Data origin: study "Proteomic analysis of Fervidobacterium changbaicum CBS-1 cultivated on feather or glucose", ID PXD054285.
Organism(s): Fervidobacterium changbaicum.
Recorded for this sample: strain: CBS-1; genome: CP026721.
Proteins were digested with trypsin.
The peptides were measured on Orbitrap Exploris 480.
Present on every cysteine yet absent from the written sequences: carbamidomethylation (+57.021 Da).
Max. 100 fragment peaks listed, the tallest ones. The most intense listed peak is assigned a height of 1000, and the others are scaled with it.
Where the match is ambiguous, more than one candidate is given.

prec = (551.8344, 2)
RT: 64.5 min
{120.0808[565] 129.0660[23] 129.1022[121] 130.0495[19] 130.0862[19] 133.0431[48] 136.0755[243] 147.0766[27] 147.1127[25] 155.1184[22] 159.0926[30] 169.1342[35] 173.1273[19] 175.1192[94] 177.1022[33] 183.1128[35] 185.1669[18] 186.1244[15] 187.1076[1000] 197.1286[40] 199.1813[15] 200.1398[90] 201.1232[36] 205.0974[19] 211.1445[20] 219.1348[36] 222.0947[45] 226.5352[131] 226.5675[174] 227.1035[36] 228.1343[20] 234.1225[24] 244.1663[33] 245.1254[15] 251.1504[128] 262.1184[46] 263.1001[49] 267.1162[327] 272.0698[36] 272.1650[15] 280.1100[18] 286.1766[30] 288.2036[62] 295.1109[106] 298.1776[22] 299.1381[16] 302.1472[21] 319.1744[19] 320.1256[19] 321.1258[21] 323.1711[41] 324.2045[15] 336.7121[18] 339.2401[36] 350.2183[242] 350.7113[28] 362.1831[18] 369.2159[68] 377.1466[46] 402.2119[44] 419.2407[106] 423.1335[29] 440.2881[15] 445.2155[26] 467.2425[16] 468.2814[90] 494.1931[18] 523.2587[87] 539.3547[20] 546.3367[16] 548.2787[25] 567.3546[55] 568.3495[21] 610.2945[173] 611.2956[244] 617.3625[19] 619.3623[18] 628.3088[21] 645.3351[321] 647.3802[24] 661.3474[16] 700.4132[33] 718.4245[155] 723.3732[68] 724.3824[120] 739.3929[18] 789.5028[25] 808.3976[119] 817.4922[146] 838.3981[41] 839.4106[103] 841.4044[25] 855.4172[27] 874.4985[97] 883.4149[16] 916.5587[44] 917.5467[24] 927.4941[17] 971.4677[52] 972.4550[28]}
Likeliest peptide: LHVPVTAVVPA, probability 0.99
Mods: none | Precursor mass error: -0.3 ppm | Cleavages seen: 7 of 10 | From protein: DUF4438 domain-containing protein (CBS1_09880, A0AAE5XDD6) | Position in protein: 178-188 | Organism: Fervidobacterium changbaicum | Observed mass: 1101.654 Da | Peptide ends: one end was not made by the enzyme | Order not fixed by the main ion series: L1-H2, P4-V5, P10-A11
Peaks accounted for: 187.11: y2 | 350.22: b3 | 718.42: b7 | 817.49: b8 | 251.15: b2 | 468.28: int PVTAV | 369.22: int PVTA | 916.56: b9 | 700.41: b7-H2O | 286.18: y3 | 350.71: b7-H2O++ | 789.50: a8 | 647.38: b6 | 298.18: int PVT | 546.34: b5